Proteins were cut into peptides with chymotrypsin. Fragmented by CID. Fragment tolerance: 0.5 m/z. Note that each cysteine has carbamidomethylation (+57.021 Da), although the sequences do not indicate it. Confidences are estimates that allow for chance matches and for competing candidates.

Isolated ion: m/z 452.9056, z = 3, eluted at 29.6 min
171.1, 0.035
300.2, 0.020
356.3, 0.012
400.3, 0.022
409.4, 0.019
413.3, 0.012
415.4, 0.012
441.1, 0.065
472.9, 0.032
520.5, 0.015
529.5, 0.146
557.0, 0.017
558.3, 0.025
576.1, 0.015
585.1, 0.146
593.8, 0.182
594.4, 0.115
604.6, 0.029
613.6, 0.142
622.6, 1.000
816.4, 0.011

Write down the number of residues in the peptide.
12 residues in total.

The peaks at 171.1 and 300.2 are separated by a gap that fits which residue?
A difference of 129.1 is observed; it matches glutamate (E), residue mass 129.0.

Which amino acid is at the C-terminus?
The residue is leucine or isoleucine (L/I).

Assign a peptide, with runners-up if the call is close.
IGEIKEETTSHL (almost certain)

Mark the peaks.
mz,ion
171.1,b2
300.2,b3
356.3,y3
400.3,b7++
413.3,b4
472.9,y8++
529.5,y9++
558.3,y5
585.1,y10-H2O++
593.8,y10++
604.6,b11-H2O++
613.6,b11++ or y11-H2O++
622.6,y11++
816.4,y7

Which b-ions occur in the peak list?
b2, b3, b4 and b7.

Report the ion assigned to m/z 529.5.
The signal at m/z 529.5 corresponds to y9++, namely the last 9 residues (IKEETTSHL), charge 2+.